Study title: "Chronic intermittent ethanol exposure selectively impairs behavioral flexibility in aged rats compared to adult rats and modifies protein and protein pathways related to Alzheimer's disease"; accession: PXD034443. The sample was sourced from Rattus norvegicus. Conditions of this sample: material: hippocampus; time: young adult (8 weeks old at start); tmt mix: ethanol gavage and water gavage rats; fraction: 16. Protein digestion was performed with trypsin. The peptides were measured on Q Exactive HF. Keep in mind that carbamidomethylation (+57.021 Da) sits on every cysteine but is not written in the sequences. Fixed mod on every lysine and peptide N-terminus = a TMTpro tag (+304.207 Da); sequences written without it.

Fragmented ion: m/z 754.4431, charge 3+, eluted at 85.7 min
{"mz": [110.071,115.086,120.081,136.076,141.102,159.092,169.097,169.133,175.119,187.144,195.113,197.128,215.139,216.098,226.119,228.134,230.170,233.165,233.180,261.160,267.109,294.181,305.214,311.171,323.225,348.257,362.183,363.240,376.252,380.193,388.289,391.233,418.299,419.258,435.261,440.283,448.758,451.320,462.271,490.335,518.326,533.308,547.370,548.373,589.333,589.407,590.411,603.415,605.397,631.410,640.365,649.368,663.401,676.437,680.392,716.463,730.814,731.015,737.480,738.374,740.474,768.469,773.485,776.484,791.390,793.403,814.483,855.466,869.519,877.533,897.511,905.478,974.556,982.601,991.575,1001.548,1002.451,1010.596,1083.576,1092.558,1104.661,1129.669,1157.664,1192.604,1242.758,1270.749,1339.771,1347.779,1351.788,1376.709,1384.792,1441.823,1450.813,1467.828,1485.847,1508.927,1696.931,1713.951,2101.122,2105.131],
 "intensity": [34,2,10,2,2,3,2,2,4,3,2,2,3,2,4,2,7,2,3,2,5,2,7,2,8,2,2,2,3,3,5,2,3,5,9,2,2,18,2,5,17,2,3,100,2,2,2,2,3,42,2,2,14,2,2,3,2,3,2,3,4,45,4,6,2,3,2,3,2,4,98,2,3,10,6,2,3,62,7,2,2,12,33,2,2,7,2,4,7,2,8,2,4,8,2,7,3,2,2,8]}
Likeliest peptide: NVIHELFLNTLDPK
P(correct): 99%
Other candidates: none close
Precursor error: -0.1 ppm | Taxon: Rattus norvegicus | Measured neutral mass: 2260.307 Da | Order not fixed by the main ion series: none
What each peak is: y1 at 451.320, y2 at 548.373, y3 at 663.401, y4 at 776.484, y5 at 877.533, y6 at 991.575, y7 at 1104.661, b1 at 419.258, b2 at 518.326, b3 at 631.410, b4 at 768.469, b5 at 897.511, b6 at 1010.596, b7 at 1157.664, b8 at 1270.749, b9 at 1384.792, b10 at 1485.847, b12 at 1713.951, y6-NH3 at 974.556, y9-NH3 at 1347.779, b10-H2O at 1467.828, b12-NH3 at 1696.931, a2 at 490.335, a3 at 603.415, a4 at 740.474, a5 at 869.519, a6 at 982.601, a7 at 1129.669, a8 at 1242.758, internal TL-CO at 187.144, internal TL-H2O at 197.128, internal TL at 215.139, internal NT at 216.098, internal LN at 228.134, internal LF-CO at 233.165, internal LF at 261.160, internal HE at 267.109, internal IHE-H2O at 362.183, internal IHE at 380.193, H immonium at 110.071, F immonium at 120.081, intact tag at 305.214